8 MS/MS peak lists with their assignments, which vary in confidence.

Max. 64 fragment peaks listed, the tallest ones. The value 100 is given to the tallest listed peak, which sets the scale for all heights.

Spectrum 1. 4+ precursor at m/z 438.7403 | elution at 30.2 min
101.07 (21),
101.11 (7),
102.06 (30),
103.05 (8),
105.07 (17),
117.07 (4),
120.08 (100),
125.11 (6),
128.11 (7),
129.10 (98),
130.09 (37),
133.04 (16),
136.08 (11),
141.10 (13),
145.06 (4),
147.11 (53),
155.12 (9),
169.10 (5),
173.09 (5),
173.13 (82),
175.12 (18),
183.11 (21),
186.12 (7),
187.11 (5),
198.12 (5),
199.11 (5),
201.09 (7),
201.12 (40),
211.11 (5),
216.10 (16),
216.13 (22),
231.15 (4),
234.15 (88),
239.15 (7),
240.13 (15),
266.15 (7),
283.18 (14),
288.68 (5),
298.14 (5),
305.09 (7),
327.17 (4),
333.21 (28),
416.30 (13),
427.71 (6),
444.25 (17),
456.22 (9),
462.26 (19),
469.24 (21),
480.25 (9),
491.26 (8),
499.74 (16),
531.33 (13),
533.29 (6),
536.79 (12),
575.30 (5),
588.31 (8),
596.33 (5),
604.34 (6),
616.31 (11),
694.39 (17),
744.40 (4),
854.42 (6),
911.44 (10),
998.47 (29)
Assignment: LSQKFPK[Carbamidomethyl]ADFAEVSK
Probability correct: 35%
Close rivals: LSQKFPKAD[Carbamidomethyl]FAEVSK (20%); [Carbamidomethyl]-LSQKFPKADFAEVSK (15%); LSQK[Carbamidomethyl]FPKADFAEVSK (5%)
Ions assigned under the best match: 120.08 is imm(F) | 129.10 is y1-H2O | 234.15 is y2 | 173.13 is a2 | 147.11 is y1 | 201.12 is b2 | 130.09 is y1-NH3 | 102.06 is imm(E) | 333.21 is y3 | 216.13 is y2-H2O | 469.24 is PK[Carbamidomethyl]AD internal | 183.11 is b2-H2O | 101.07 is imm(Q) | 462.26 is y4 | 444.25 is y4-H2O | 216.10 is SQ internal | 283.18 is PK[Carbamidomethyl] internal | 536.79 is b9(2+) | 616.31 is PK[Carbamidomethyl]ADF internal | 491.26 is SQKF internal | 201.09 is AE internal | 101.11 is imm(K) | 604.34 is b5 | 533.29 is y5 | 169.10 is VS-H2O internal | 173.09 is AE-CO internal | 187.11 is VS internal

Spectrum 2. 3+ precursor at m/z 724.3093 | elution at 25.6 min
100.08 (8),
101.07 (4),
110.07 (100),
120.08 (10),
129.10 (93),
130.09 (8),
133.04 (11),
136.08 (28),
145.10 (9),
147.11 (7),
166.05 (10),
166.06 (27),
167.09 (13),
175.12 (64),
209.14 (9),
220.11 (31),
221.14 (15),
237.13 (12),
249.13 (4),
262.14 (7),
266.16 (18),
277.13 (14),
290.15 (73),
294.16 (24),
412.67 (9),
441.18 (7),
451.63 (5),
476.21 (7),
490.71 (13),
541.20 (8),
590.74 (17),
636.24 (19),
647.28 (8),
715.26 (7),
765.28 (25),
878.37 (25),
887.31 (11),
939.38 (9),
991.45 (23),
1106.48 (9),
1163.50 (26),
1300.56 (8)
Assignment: VH[Carbamidomethyl]KEC[Carbamidomethyl]C[Carbamidomethyl]HGDLLEC[Carbamidomethyl]ADDR
Probability correct: 45%
Close rivals: [Carbamidomethyl]-VHKEC[Carbamidomethyl]C[Carbamidomethyl]HGDLLEC[Carbamidomethyl]ADDR (30%)
Ions assigned under the best match: 110.07 is imm(H) | 290.15 is y2 | 175.12 is y1 | 1163.50 is y10 | 878.37 is y7 | 765.28 is y6 | 294.16 is b2 | 991.45 is y8 | 636.24 is y5 | 266.16 is a2 | 590.74 is b9(2+) | 133.04 is imm(C(cam)) | 939.38 is y15(2+) | 1106.48 is y9 | 647.28 is b10(2+) | 1300.56 is y11 | 476.21 is y4

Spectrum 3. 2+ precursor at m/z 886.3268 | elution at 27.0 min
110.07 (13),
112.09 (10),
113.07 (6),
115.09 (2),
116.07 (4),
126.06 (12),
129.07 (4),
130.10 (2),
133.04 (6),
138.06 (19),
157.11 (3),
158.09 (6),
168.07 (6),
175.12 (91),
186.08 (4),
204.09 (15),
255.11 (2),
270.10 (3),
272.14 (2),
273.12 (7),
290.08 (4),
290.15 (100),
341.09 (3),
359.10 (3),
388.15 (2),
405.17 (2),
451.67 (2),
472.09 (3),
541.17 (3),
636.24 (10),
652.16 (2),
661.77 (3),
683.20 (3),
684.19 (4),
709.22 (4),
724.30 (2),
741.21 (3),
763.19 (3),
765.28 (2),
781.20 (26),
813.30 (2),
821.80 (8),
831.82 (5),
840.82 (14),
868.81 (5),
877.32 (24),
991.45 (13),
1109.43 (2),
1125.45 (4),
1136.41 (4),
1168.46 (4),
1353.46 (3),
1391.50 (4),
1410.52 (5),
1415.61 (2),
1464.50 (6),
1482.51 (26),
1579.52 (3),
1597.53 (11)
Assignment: EC[Carbamidomethyl]C[Carbamidomethyl]HGDLLEC[Carbamidomethyl]ADDR with a sodium ion in place of a proton (+21.982 Da); the site is not settled
Probability correct: 90%
Ions assigned: 290.15 is y2 | 175.12 is y1 | 1482.51 is b12 | 781.20 is b6 | 877.32 is precursor-H2O(2+) | 991.45 is y8 | 110.07 is imm(H) | 1597.53 is b13 | 636.24 is y5 | 112.09 is imm(R-NH3) | 821.80 is y13(2+) | 273.12 is y2-NH3 | 1464.50 is b12-H2O | 158.09 is y1-NH3 | 133.04 is imm(C(cam)) | 1168.46 is y10-NH3 | 1136.41 is b9 | 290.08 is b2 | 763.19 is b6-H2O | 157.11 is y1-H2O | 1579.52 is b13-H2O | 661.77 is y11(2+) | 405.17 is y3 | 765.28 is y6 | 272.14 is y2-H2O | 388.15 is y3-NH3

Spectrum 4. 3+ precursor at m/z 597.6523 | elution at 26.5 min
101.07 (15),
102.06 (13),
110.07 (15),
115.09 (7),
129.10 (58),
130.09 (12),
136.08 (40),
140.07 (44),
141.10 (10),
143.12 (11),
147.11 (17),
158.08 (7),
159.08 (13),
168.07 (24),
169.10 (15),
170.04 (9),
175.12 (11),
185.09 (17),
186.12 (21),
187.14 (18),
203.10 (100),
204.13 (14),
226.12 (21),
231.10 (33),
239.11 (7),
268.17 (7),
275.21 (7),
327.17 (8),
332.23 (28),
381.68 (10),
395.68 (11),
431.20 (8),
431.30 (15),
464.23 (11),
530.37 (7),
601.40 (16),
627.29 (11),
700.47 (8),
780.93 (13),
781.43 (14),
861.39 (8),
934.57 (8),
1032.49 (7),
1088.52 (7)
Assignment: TEPQTHYYAVAVVK[Carbamidomethyl]K
Probability correct: 75%
Ions assigned: 203.10 is a2 | 129.10 is y1-H2O | 136.08 is imm(Y) | 231.10 is b2 | 332.23 is y2 | 226.12 is PQ internal | 147.11 is y1 | 601.40 is y5 | 110.07 is imm(H) | 101.07 is imm(Q) | 431.30 is y3 | 781.43 is y13(2+) iso1 | 780.93 is y13(2+) | 102.06 is imm(E) | 130.09 is y1-NH3 | 627.29 is PQTHY internal | 464.23 is PQTH internal | 934.57 is y8 | 327.17 is PQT internal | 700.47 is y6 | 239.11 is TH internal | 530.37 is y4

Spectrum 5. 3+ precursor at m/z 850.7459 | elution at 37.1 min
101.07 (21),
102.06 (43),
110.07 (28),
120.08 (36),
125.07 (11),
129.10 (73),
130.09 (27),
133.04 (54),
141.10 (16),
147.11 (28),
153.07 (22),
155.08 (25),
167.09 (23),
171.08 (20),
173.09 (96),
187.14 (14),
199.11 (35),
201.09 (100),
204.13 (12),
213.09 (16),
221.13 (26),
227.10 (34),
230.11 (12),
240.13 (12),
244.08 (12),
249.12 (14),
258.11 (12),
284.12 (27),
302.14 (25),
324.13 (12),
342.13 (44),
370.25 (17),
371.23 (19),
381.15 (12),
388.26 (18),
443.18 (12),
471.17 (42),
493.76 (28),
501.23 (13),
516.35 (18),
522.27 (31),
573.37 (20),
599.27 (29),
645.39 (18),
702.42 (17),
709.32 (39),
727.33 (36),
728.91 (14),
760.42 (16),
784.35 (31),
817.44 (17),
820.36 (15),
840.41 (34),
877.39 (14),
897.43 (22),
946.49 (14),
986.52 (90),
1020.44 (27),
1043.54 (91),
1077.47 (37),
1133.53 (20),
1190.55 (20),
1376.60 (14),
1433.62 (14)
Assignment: AETFTFH[Carbamidomethyl]ADIC[Carbamidomethyl]TLPEDEKQIK
Probability correct: 25%
Close rivals: AETFTFHADIC[Carbamidomethyl]TLPE[Carbamidomethyl]DEKQIK (15%); AETFTFHADIC[Carbamidomethyl]TLPEDEK[Carbamidomethyl]QIK (15%); AETFTFHADIC[Carbamidomethyl]TLPEDE[Carbamidomethyl]KQIK (10%)
Ions assigned under the best match: 201.09 is b2 | 173.09 is a2 | 986.52 is y8 | 129.10 is y1-H2O | 133.04 is imm(C(cam)) | 342.13 is PED internal | 102.06 is imm(E) | 471.17 is PEDE internal | 1077.47 is b9 | 727.33 is PEDEKQ internal | 120.08 is imm(F) | 599.27 is PEDEK internal | 493.76 is y8(2+) | 110.07 is imm(H) | 147.11 is y1 | 130.09 is y1-NH3 | 284.12 is b3-H2O | 302.14 is b3 | 101.07 is imm(Q) | 1190.55 is b10 | 371.23 is y3-NH3 | 388.26 is y3 | 645.39 is y5 | 516.35 is y4 | 370.25 is y3-H2O | 760.42 is y6 | 1433.62 is b12-H2O | 501.23 is DEKQ internal | 381.15 is H[Carbamidomethyl]AD internal

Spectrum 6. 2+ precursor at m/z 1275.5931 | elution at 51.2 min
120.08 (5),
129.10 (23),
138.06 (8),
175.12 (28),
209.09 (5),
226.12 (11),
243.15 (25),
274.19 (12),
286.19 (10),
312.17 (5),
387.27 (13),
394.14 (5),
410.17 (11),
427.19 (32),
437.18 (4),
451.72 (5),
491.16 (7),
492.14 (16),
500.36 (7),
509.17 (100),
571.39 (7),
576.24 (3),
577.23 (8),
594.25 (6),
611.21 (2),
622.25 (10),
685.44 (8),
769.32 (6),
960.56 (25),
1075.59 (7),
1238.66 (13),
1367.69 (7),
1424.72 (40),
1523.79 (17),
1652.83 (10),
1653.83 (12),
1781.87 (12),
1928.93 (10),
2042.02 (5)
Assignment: KNC[Trioxidation]DLFEEVGEYDFQNALIVR
Probability correct: 90%
Mods: trioxidation on C3 | Formula: C111H168N28O39S | Mass error: -1.1 ppm | Explained intensity: 79% | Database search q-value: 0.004 | Protein: Albumin (ALB, P35747) | Residues: 413-433
Ions assigned: 509.17 is b4 | 1424.72 is y12 | 175.12 is y1 | 243.15 is b2 | 960.56 is y8 | 1523.79 is y13 | 492.14 is b4-NH3 | 387.27 is y3 | 1238.66 is y10 | 1653.83 is y14 iso1 | 1781.87 is y15 | 274.19 is y2 | 226.12 is b2-NH3 | 1652.83 is y14 | 622.25 is b5 | 1928.93 is y16 | 685.44 is y6 | 500.36 is y4 | 1075.59 is y9 | 571.39 is y5 | 1367.69 is y11 | 491.16 is b4-H2O | 769.32 is b6 | 594.25 is a5 | 394.14 is b3 | 120.08 is imm(F) | 2042.02 is y17

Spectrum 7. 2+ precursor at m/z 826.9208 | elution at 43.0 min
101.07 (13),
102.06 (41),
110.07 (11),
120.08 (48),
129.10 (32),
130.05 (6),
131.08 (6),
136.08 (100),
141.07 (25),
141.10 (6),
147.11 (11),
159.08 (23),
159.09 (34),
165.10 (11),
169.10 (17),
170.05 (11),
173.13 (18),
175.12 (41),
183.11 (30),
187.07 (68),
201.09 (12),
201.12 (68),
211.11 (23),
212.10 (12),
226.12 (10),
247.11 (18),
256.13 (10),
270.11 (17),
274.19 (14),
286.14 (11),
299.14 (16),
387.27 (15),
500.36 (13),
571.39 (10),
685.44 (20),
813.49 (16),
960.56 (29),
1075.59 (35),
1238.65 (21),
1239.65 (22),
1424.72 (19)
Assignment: EVGEYDFQNALIVR
Probability correct: 99%
Mods: none | Formula: C74H113N19O24 | Mass error: +3.9 ppm | Explained intensity: 68% | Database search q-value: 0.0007 | Protein: Albumin (ALB, P35747) | Residues: 420-433
Ions assigned: 136.08 is imm(Y) | 201.12 is a2 | 187.07 is GE internal | 120.08 is imm(F) | 175.12 is y1 | 102.06 is a1 | 1075.59 is y9 | 960.56 is y8 | 211.11 is b2-H2O | 159.08 is GE-CO internal | 1239.65 is y10 iso1 | 1238.65 is y10 | 685.44 is y6 | 1424.72 is y12 | 813.49 is y7 | 387.27 is y3 | 274.19 is y2 | 500.36 is y4 | 101.07 is imm(Q) | 286.14 is b3 | 571.39 is y5

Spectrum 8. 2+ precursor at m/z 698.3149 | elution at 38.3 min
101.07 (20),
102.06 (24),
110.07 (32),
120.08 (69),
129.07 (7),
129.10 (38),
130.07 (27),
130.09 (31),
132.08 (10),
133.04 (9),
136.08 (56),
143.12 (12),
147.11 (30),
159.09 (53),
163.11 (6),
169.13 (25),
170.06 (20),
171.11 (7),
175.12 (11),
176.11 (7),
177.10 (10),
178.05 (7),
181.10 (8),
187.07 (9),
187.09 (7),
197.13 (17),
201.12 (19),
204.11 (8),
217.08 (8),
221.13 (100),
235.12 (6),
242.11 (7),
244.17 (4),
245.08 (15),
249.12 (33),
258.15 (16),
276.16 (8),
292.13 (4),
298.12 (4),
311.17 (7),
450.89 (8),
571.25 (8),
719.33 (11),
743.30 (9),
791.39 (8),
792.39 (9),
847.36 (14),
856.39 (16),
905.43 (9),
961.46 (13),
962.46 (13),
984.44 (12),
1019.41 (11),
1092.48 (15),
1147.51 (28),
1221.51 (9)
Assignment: TFYQIGDSWEK plus a sodium ion in place of a proton (+21.982 Da), site not determined
Probability correct: 90%
Protein: Fibronectin (FN1, Q28377) | Residues: 568-578
Ions assigned: 221.13 is a2 | 120.08 is imm(F) | 136.08 is imm(Y) | 159.09 is imm(W) | 129.10 is y1-H2O | 249.12 is b2 | 130.09 is y1-NH3 | 147.11 is y1 | 1147.51 is y9 | 102.06 is imm(E) | 101.07 is imm(Q) | 258.15 is y2-H2O | 856.39 is y7 | 847.36 is b7 | 984.44 is y8 | 143.12 is IG-CO internal | 743.30 is y6 | 276.16 is y2 | 171.11 is IG internal | 292.13 is YQ internal

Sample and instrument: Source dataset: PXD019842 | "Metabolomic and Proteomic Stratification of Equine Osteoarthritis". Source species: Equus caballus. Enzyme: trypsin. Source instrument: Q Exactive.